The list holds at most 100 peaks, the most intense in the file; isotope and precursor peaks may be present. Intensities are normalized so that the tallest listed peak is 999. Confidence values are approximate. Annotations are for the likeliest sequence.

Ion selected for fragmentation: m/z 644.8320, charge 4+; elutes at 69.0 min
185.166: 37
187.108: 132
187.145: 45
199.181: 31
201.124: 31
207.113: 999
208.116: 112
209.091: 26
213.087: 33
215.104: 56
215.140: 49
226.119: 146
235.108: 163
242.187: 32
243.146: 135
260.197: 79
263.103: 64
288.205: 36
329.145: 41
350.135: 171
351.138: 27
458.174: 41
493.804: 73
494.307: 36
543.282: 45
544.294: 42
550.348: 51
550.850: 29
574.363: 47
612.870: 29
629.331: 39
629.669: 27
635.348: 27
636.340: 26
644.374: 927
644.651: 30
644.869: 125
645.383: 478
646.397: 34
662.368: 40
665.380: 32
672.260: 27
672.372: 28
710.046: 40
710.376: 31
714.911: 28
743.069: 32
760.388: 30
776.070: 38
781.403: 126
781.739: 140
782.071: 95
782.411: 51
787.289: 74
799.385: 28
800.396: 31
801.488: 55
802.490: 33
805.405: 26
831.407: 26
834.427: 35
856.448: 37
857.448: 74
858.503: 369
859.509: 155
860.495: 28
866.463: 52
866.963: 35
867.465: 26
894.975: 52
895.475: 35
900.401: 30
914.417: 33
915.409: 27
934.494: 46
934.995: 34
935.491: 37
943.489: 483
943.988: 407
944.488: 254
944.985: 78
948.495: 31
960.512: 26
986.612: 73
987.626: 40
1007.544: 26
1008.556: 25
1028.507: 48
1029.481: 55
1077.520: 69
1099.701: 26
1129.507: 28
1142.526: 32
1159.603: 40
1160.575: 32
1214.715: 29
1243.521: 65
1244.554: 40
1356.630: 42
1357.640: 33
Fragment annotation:
mz,ion
260.197,y2+ +LK
187.145,y3++ +I
574.363,y6+ +GGS
801.488,y9+ +GVA
858.503,y10+ +G
986.612,y11+ +K
493.804,y11++
1099.701,y12+ +L
550.348,y12++
1214.715,y13+ +D
665.380,y14++ +D
714.911,y15++ +V
866.463,y17++ +C[Propionamide]E
894.975,y18++ +G
943.489,y19++ +P
629.331,y19+++
1007.544,y20++ +K
710.046,y21+++ +N
743.069,y22+++ +V
781.403,y23+++ +D
235.108,b2+ +SF
350.135,b3+ +D
242.187,y2-H2O+
857.448,y17-H2O++
934.494,y19-H2O++
207.113,a2+
187.108,DV-CO internal
201.124,SI internal
215.104,DV internal
243.146,NK internal
263.103,FD internal
329.145,DVN internal
458.174,PGC[Propionamide]E internal
208.116,a2+ M+1
351.138,b3+ M+1
494.307,y11++ M+1
550.850,y12++ M+1
629.669,y19+++ M+1
710.376,y21+++ M+1
781.739,y23+++ M+1
782.071,y23+++ M+2
782.411,y23+++ M+3
802.490,y9+ M+1
859.509,y10+ M+1
866.963,y17++ M+1
867.465,y17++ M+2
895.475,y18++ M+1
934.995,y19-H2O++ M+1
935.491,y19-H2O++ M+2
943.988,y19++ M+1
944.488,y19++ M+2
944.985,y19++ M+3
Ranked matches:
1) SFDVNKPGC[Propionamide]EVDDLKGGVAGGSILK, probability 0.70
Neutral mass: 2575.299 Da

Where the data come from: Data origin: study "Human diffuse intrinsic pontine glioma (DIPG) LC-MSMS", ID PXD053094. Species of origin: Homo sapiens. The sample: material: anti-Flag immunoprecipitate from whole-cell lysate; extract: Flag affinity pull-down, SDS-PAGE gel bands. The digest was prepared with trypsin. Acquisition details: instrument Q Exactive HF, fragmentation HCD.